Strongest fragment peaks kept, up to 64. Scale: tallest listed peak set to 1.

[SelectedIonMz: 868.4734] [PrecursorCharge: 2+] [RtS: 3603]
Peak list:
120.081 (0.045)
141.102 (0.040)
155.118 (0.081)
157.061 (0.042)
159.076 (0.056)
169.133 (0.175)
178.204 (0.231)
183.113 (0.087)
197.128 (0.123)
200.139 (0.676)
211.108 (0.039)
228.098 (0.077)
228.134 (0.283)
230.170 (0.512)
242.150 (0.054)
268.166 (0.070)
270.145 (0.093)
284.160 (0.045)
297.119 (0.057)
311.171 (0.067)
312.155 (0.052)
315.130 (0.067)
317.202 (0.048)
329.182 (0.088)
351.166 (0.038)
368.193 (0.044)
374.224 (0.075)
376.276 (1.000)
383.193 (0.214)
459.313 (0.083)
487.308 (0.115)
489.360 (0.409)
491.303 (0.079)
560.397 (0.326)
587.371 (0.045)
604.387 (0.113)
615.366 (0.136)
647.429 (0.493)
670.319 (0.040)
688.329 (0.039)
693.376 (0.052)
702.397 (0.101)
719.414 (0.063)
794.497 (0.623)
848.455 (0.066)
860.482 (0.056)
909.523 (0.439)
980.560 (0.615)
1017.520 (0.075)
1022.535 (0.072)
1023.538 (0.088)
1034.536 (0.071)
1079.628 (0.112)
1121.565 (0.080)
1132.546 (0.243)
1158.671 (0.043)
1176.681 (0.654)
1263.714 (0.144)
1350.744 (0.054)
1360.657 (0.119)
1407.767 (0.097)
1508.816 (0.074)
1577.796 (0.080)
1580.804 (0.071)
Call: NITGSSPVADFSAIK(tmt) - confident
Calculated monoisotopic mass: 1734.9355 Da; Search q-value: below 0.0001; Protein: Epidermal growth factor receptor substrate 15 (Eps15, P42567); Residues: 319-333; Residues whose order the peaks leave open: N1-I2
Ions assigned: 376.276 (y1 +K(tmt)), 489.360 (y2 +I), 560.397 (y3 +A), 647.429 (y4 +S), 794.497 (y5 +F), 909.523 (y6 +D), 980.560 (y7 +A), 1079.628 (y8 +V), 1176.681 (y9 +P), 1263.714 (y10 +S), 1350.744 (y11 +S), 1407.767 (y12 +G), 1508.816 (y13 +T), 228.134 (b2 +NI), 329.182 (b3 +T), 1158.671 (y9-H2O), 211.108 (b2-NH3), 311.171 (b3-H2O), 312.155 (b3-NH3), 368.193 (b4-H2O), 200.139 (a2), 159.076 (TG internal), 169.133 (PV-CO internal), 197.128 (PV internal), 268.166 (PVA internal), 284.160 (SPV internal), 383.193 (PVAD internal), 120.081 (F immonium), 230.170 (intact tag)

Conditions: The sample analysed here came from Mus musculus. Sample conditions: run type: fraction series; material: liver; genotype: Hlcs floxed; time: 24 h fasted; tmt mix: eGFP-injected control and iCre-injected Hlcs liver knockout; fraction: 13. The sample was digested using trypsin. MS2 spectra: HCD, acquired on Orbitrap Fusion Lumos.